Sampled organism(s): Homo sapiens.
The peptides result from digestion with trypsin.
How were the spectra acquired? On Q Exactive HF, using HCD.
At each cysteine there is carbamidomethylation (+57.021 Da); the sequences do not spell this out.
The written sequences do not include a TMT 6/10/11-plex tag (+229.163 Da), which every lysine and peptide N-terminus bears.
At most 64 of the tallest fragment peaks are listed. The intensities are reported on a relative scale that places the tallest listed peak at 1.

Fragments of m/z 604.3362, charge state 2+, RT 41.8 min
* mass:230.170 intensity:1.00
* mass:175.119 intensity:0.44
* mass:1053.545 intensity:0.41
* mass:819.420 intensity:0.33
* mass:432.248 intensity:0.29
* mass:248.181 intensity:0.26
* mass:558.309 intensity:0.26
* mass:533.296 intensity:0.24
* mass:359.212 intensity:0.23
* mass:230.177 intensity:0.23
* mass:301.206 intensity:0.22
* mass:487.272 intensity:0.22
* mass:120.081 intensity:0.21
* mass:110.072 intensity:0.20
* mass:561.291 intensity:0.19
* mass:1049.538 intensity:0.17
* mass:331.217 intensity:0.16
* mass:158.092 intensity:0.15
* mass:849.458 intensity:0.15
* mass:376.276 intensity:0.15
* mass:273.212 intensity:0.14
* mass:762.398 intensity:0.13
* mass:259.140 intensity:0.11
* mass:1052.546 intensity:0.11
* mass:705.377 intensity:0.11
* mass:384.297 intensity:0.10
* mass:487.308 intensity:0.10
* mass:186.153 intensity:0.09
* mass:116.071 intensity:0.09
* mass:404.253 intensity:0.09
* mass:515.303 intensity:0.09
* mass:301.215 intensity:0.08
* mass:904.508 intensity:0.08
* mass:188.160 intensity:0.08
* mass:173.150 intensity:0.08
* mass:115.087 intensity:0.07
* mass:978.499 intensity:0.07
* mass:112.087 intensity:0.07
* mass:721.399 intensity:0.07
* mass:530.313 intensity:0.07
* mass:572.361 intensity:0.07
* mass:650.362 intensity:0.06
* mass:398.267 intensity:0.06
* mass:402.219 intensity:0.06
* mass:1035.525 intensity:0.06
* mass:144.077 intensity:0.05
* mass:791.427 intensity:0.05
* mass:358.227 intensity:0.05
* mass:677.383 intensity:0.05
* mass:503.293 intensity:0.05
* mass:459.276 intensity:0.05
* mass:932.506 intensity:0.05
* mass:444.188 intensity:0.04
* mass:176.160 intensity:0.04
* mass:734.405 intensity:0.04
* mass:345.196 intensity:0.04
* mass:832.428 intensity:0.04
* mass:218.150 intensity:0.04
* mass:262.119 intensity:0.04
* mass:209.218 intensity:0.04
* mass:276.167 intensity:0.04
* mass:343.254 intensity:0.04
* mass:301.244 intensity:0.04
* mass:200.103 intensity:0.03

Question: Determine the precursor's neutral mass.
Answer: From (m/z − 1.00728) × 2 we get 1206.658 Da.

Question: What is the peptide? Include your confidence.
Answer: EQAFGGLTR 99%

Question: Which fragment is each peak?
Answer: 230.17 -> whole tag, 175.12 -> y(1), 819.42 -> b(6), 558.31 -> b(3), 359.21 -> b(1), 487.27 -> b(2), 120.08 -> F immonium, 331.22 -> a(1), 158.09 -> y(1)-17, 849.46 -> y(8), 762.40 -> b(5), 259.14 -> y(2)-17, 705.38 -> b(4), 904.51 -> a(7), 112.09 -> R-17 immonium, 721.40 -> y(7), 530.31 -> a(3), 650.36 -> y(6), 791.43 -> a(6), 677.38 -> a(4), 503.29 -> y(5), 459.28 -> a(2), 932.51 -> b(7), 734.41 -> a(5), 832.43 -> y(8)-17, 262.12 -> FGG internal, 276.17 -> y(2)

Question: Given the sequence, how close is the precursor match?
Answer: The error is +1.5 ppm, given a calculated m/z of 604.3353.

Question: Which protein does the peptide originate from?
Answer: RNA exonuclease 4 (REXO4, Q9GZR2), residues 234 to 242.

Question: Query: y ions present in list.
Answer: y1, y2, y5, y6, y7 and y8.